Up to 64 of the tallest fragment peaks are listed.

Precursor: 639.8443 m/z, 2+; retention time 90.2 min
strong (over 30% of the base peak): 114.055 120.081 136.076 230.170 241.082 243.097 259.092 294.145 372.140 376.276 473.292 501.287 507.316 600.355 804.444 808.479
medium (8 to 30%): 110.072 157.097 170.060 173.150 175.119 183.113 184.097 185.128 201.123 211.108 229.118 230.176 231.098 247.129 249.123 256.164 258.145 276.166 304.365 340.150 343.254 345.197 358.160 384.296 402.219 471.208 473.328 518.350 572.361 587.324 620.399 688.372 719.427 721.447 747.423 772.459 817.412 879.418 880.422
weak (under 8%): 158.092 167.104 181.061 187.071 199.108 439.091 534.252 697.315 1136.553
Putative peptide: [Acetyl]-AEEVSTLMK[TMT6plex]
Confidence in the match: 99%
Not ruled out: n/a
Calculated mass: 1277.6740 Da
Bond coverage: 8 of 8
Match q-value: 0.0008
Identified fragments:
b1 114.055
whole tag 230.170
b2 243.097
internal EEV-18 340.150
internal EEV 358.160
b3 372.140
y1 376.276
b4 471.208
y2 507.316
y3 620.399
y4 721.447
y5 808.479

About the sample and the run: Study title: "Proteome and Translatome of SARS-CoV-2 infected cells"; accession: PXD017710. Organism(s): Homo sapiens. The sample was digested using trypsin. Spectra from Q Exactive HF, fragmentation method HCD.